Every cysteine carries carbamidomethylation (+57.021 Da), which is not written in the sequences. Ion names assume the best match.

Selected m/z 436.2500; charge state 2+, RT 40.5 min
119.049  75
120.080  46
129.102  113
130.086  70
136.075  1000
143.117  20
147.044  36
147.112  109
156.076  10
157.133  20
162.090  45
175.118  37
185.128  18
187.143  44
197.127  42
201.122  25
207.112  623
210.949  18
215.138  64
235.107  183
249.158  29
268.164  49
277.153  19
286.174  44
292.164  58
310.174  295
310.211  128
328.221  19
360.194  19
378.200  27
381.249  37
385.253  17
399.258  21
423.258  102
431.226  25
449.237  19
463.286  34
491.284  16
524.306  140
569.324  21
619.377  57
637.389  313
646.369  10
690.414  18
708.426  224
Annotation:
mz,ion
147.112,y1
310.174,y2
423.258,y3
524.306,y4
637.389,y5
708.426,y6
235.107,b2
449.237,b4
129.102,y1-18
130.086,y1-17
292.164,y2-18
619.377,y5-18
690.414,y6-18
431.226,b4-18
207.112,a2
157.133,internal AL-28
185.128,internal AL
187.143,internal LT-28
197.127,internal LT-18
215.138,internal LT
249.158,internal LY-28
268.164,internal ALT-18
277.153,internal LY
286.174,internal ALT
310.211,internal LTL-18
328.221,internal LTL
378.200,internal TLY
399.258,internal ALTL
491.284,internal LTLY
136.075,Y immonium
Plausible peptides:
* YALTLYK (99%)
Modifications: none; Monoisotopic mass: 870.4851 Da; Error: +0.4 ppm; Explained intensity: 90%; Bonds covered: 6 of 6; Precursor neutral mass: 870.485 Da; Residues the ladder does not order: none

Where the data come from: The biological source of the sample is Homo sapiens. Precursor fragmentation: HCD.